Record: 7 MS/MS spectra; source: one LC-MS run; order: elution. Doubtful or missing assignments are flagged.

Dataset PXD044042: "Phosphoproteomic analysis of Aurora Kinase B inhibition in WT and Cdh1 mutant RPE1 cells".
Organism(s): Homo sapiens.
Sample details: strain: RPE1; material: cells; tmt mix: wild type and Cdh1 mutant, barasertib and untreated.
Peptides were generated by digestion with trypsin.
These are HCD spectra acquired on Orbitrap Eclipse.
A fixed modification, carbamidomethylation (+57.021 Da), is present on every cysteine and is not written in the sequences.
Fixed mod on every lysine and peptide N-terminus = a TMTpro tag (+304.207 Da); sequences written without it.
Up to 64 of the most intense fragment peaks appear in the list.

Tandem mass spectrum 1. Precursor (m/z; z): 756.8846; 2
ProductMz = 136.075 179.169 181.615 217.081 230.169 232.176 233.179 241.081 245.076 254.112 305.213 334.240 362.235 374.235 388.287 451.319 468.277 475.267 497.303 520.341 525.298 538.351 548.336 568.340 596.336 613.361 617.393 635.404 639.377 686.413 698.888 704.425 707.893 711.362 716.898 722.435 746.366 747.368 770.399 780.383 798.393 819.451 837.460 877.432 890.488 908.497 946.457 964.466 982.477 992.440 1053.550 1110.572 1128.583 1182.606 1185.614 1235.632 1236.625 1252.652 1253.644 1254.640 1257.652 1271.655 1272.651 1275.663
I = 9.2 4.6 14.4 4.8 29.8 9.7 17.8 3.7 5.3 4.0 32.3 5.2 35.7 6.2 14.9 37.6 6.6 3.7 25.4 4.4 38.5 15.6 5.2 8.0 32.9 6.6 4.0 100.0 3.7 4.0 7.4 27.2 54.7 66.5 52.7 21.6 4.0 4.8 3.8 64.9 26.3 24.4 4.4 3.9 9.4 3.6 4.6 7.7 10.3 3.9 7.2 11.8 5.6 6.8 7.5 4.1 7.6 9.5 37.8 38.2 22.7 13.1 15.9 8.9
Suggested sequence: GYADS(+79.97)PSK
Confidence: confident
Chemical formula: C51[13C]14H104N11[15N]4O23P
Calculated monoisotopic mass: 1511.7518 Da
Precursor neutral mass: 1511.755 Da
Explained peaks: y1 at 451.319 | y2 at 538.351 | y3 at 635.404 | b1 at 362.235 | b2 at 525.298 | b3 at 596.336 | b4 at 711.362 | y2-H2O at 520.341 | y3-H2O at 617.393 | y4-H3PO4 at 704.425 | y5-H3PO4 at 819.451 | y6-H3PO4 at 890.488 | y7-H3PO4 at 1053.550 | b5-H3PO4 at 780.383 | b6-H3PO4 at 877.432 | b7-H3PO4 at 964.466 | a1 at 334.240 | a2 at 497.303 | a3 at 568.340 | precursor-H3PO4²⁺ at 707.893 | imm(Y) at 136.075 | whole tag at 305.213

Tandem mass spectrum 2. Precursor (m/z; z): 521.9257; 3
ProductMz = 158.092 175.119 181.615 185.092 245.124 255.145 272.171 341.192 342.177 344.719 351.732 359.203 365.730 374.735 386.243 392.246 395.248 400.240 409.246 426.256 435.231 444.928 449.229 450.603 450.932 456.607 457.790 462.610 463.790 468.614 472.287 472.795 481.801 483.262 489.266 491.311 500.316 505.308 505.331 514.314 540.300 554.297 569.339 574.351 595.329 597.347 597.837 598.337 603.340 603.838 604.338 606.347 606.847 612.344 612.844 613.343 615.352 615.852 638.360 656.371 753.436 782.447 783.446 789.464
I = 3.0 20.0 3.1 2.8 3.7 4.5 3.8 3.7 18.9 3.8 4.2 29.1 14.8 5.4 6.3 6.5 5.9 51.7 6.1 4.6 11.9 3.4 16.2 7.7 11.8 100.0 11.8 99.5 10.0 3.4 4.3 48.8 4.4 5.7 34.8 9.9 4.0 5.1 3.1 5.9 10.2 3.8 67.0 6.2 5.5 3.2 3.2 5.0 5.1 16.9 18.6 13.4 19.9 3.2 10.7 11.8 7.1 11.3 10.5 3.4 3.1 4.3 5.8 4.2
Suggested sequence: SLS(+79.97)RS(+79.97)PLPSR
Confidence: confident
Chemical formula: C54[13C]7H109N17[15N]2O24P2
Calculated monoisotopic mass: 1562.7544 Da
Precursor neutral mass: 1562.755 Da
Explained peaks: y1 at 175.119 | y3 at 359.203 | y4 at 472.287 | y5 at 569.339 | b1 at 392.246 | b2 at 505.331 | y1-NH3 at 158.092 | y2-NH3 at 245.124 | y3-H2O at 341.192 | y3-NH3 at 342.177 | y6-H3PO4 at 638.360 | b3-H3PO4 at 574.351 | b4-H3PO4²⁺ at 365.730 | b5-H3PO4²⁺ at 449.229 | b7-H3PO4²⁺ at 554.297 | precursor-H3PO4³⁺ at 489.266

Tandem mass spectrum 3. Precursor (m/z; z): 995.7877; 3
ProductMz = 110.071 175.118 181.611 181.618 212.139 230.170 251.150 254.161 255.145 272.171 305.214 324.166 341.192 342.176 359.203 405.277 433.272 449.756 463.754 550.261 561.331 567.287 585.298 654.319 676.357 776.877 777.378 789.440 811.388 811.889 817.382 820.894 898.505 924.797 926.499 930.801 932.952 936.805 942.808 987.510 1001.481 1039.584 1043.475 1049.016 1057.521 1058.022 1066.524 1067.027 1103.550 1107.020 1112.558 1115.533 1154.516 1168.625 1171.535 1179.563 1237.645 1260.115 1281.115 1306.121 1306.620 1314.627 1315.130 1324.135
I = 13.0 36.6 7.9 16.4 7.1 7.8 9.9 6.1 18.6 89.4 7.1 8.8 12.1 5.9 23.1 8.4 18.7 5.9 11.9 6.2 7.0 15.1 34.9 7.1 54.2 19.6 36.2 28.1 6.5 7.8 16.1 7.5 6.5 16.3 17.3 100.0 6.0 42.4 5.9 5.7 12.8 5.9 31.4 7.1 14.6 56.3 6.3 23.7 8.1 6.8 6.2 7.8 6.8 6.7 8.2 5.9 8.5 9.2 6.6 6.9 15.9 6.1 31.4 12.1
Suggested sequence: QQDLHLES(+79.97)PQRQPEYS(+79.97)PESPR
Confidence: confident
Chemical formula: C115[13C]7H192N34[15N]2O47P2
Calculated monoisotopic mass: 2984.3391 Da
Precursor neutral mass: 2984.341 Da
Explained peaks: y1 at 175.118 | y2 at 272.171 | y3 at 359.203 | y5 at 585.298 | b1 at 433.272 | b2 at 561.331 | b3 at 676.357 | b4 at 789.440 | b5 at 926.499 | b5²⁺ at 463.754 | b6 at 1039.584 | b7 at 1168.625 | y2-H2O at 254.161 | y2-NH3 at 255.145 | y3-H2O at 341.192 | y3-NH3 at 342.176 | y5-H2O at 567.287 | y6-H3PO4 at 654.319 | y7-H3PO4 at 817.382 | y9-H3PO4 at 1043.475 | y10-H3PO4 at 1171.535 | y13-H3PO4²⁺ at 776.877 | b8-H3PO4 at 1237.645 | a1 at 405.277 | a5 at 898.505 | LH internal at 251.150 | imm(H) at 110.071 | whole tag at 305.214 | y13-H3PO4²⁺ iso1 at 777.378

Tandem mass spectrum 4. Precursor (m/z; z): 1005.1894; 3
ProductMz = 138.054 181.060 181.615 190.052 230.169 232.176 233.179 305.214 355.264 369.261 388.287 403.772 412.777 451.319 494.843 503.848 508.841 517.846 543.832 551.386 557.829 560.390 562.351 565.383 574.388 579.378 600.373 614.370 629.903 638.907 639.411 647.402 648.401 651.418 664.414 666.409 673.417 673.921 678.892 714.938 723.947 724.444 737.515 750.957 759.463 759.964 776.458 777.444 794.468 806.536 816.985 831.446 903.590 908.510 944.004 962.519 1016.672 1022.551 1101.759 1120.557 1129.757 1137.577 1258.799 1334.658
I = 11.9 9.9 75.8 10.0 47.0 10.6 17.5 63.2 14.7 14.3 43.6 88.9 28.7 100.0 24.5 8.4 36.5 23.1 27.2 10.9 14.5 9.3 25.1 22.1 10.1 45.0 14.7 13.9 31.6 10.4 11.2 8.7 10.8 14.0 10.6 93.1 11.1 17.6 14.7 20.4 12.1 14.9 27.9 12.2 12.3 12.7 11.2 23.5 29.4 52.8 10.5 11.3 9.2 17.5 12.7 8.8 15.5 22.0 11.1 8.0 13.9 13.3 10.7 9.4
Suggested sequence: KS(+79.97)PLIESTANM(+15.99)DNNQSQK
Confidence: confident
Chemical formula: C105[13C]21H213N28[15N]6O45PS
Calculated monoisotopic mass: 3012.5409 Da
Precursor neutral mass: 3012.546 Da
Explained peaks: y1 at 451.319 | y2 at 579.378 | y3 at 666.409 | y4 at 794.468 | y5 at 908.510 | y6 at 1022.551 | y7 at 1137.577 | b1 at 737.515 | b1²⁺ at 369.261 | b4²⁺ at 557.829 | b5²⁺ at 614.370 | b6²⁺ at 678.892 | y2-NH3 at 562.351 | y3-H2O at 648.401 | y4-H2O at 776.458 | y4-NH3 at 777.444 | y7-NH3 at 1120.557 | y9-CH4SO at 1334.658 | b2-H3PO4 at 806.536 | b2-H3PO4²⁺ at 403.772 | b3-H3PO4 at 903.590 | b4-H3PO4 at 1016.672 | b4-H3PO4²⁺ at 508.841 | b5-H3PO4 at 1129.757 | b5-H3PO4²⁺ at 565.383 | b6-H3PO4 at 1258.799 | b6-H3PO4²⁺ at 629.903 | b7-H3PO4²⁺ at 673.417 | b8-H3PO4²⁺ at 723.947 | b9-H3PO4²⁺ at 759.463 | whole tag at 305.214 | b7-H3PO4²⁺ iso1 at 673.921 | b8-H3PO4²⁺ iso1 at 724.444 | b9-H3PO4²⁺ iso1 at 759.964

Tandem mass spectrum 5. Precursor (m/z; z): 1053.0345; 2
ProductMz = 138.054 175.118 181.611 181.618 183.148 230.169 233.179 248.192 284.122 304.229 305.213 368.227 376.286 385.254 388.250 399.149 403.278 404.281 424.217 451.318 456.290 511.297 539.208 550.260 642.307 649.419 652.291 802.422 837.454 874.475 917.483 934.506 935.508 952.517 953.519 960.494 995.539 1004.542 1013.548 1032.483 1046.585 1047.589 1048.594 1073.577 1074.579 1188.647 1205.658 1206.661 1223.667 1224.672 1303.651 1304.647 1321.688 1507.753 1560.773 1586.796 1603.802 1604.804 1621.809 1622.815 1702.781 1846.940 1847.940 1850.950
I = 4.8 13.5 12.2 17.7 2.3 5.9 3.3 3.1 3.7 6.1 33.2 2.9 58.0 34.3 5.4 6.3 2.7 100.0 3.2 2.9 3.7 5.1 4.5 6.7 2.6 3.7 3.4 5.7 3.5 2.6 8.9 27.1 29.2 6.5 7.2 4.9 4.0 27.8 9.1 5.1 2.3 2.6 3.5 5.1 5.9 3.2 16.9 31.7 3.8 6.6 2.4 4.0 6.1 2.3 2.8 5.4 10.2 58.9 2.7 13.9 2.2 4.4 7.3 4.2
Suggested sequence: VPGEDGTLPPTQGS(+79.97)PLR
Confidence: confident
Chemical formula: C82[13C]7H147N22[15N]2O32P
Calculated monoisotopic mass: 2104.0526 Da
Precursor neutral mass: 2104.054 Da
Explained peaks: y1 at 175.118 | y3 at 385.254 | y9 at 1032.483 | b1 at 404.281 | b5 at 802.422 | b7 at 960.494 | b8 at 1073.577 | y3-NH3 at 368.227 | y5-H3PO4 at 511.297 | y8-H3PO4 at 837.454 | y9-H3PO4 at 934.506 | y10-H3PO4 at 1047.589 | y12-H3PO4 at 1205.658 | y16-H3PO4 at 1603.802 | b14-H3PO4 at 1622.815 | b14-H2O at 1702.781 | a1 at 376.286 | PGE internal at 284.122 | PGED internal at 399.149 | PPTQ internal at 424.217 | whole tag at 305.213 | y9-H3PO4 iso1 at 935.508 | b8 iso1 at 1074.579

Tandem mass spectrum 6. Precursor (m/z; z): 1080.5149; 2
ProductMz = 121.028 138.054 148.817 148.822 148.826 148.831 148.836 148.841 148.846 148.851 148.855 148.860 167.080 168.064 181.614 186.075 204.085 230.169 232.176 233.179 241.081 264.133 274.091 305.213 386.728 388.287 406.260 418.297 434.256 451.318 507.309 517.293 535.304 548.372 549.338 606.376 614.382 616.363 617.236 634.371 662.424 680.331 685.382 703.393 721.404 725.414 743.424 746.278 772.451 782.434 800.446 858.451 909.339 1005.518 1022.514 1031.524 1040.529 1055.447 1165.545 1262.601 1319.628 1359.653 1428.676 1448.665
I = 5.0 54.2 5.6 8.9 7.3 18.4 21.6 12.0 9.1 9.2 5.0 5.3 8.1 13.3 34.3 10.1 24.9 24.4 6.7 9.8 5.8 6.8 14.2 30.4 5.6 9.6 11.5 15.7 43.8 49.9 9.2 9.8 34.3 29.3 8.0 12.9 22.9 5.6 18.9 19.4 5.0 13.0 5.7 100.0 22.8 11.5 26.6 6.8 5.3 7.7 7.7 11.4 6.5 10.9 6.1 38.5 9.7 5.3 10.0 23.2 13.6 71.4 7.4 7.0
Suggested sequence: ETVS(+79.97)PPCFDEYK
Confidence: confident
Chemical formula: C81[13C]14H145N16[15N]4O32PS
Calculated monoisotopic mass: 2159.0143 Da
Precursor neutral mass: 2159.015 Da
Explained peaks: y1 at 451.318 | y2 at 614.382 | y3 at 743.424 | y4 at 858.451 | y5 at 1005.518 | y6 at 1165.545 | y7 at 1262.601 | y8 at 1359.653 | y8²⁺ at 680.331 | b1 at 434.256 | b2 at 535.304 | b3 at 634.371 | y3-H2O at 725.414 | y9-H3PO4 at 1428.676 | b2-H2O at 517.293 | b3-H2O at 616.363 | b4-H3PO4 at 703.393 | b5-H3PO4 at 800.446 | b9-H3PO4 at 1319.628 | b10-H3PO4 at 1448.665 | a1 at 406.260 | a2 at 507.309 | a3 at 606.376 | precursor-H3PO4²⁺ at 1031.524 | PPCFD internal at 617.236 | PPCFDE internal at 746.278 | whole tag at 305.213

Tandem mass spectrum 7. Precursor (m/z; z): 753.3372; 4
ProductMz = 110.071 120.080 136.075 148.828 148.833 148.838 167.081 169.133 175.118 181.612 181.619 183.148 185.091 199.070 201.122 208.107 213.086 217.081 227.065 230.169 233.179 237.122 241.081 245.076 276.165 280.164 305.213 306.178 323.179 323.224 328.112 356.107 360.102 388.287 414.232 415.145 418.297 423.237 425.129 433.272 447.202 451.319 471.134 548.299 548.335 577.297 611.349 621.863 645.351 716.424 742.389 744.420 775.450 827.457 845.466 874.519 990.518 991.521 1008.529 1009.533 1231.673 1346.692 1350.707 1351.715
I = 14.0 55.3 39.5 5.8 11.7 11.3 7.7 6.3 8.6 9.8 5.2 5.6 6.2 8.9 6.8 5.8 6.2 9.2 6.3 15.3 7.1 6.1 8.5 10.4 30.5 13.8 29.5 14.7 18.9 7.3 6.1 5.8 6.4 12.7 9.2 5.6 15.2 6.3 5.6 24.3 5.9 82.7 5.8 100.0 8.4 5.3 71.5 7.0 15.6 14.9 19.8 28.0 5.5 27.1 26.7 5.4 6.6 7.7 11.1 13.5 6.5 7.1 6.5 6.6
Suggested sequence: QDPVTYIS(+79.97)ETDEEDDFMCK
Confidence: likely
Alternative assignments: QDPVTYISET(+79.97)DEEDDFMCK - unlikely
Same sequence; the site is what is uncertain.
Precursor neutral mass: 3009.320 Da
Explained peaks (best match): y1 at 451.319 | y2 at 611.349 | y2²⁺ at 306.178 | y3 at 742.389 | b1 at 433.272 | b2 at 548.299 | b3 at 645.351 | b4 at 744.420 | b5 at 845.466 | b6 at 1008.529 | b5-H2O at 827.457 | b6-H2O at 990.518 | a4 at 716.424 | DP-CO internal at 185.091 | TD-H2O internal at 199.070 | VT internal at 201.122 | DP internal at 213.086 | TD internal at 217.081 | DE-H2O internal at 227.065 | DE internal at 245.076 | EDD internal at 360.102 | imm(F) at 120.080 | imm(Y) at 136.075 | whole tag at 305.213 | b6-H2O iso1 at 991.521 | b6 iso1 at 1009.533